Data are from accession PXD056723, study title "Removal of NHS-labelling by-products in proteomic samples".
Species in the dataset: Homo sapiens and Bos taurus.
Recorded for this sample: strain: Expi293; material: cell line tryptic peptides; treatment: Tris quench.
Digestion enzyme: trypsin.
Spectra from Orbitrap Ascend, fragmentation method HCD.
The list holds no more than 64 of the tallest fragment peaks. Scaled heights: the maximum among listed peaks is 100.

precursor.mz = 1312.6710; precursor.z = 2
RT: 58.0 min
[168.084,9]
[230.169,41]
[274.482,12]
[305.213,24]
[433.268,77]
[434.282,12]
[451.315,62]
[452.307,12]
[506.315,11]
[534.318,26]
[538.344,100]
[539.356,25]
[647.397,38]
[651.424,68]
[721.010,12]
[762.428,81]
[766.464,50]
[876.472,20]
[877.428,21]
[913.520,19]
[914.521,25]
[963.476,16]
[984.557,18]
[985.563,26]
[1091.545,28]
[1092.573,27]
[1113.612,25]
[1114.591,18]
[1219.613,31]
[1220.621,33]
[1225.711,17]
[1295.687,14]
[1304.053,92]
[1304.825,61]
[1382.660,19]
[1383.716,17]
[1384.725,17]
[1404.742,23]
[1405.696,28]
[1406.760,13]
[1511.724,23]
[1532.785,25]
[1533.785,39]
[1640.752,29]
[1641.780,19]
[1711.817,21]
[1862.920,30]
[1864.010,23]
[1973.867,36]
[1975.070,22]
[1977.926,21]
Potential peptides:
  [+304.2071]-QTIDNSQGAYQ[+0.9840]EAFDISK[+304.2071], 55%
  [+304.2071]-QTIDNSQGAYQEAFDISK[+304.2071] picked at isotope +1, 35%
Either deamidation, or the instrument picked a heavier isotope.
Precursor neutral mass: 2623.327 Da
Peak identities, assuming the first: 305.213 is cleaved tag | 433.268 is b1 | 434.282 is y1-NH3 | 451.315 is y1 | 506.315 is a2 | 534.318 is b2 | 538.344 is y2 | 647.397 is b3 | 651.424 is y3 | 762.428 is b4 | 766.464 is y4 | 876.472 is b5 | 913.520 is y5 | 984.557 is y6 | 1091.545 is b7 | 1113.612 is y7 | 1219.613 is b9 | 1220.621 is b9 iso1 | 1382.660 is b10 | 1405.696 is y9 | 1511.724 is b11 | 1533.785 is y11 | 1640.752 is b12 | 1711.817 is b13 | 1862.920 is y14 | 1973.867 is b15 | 1977.926 is y15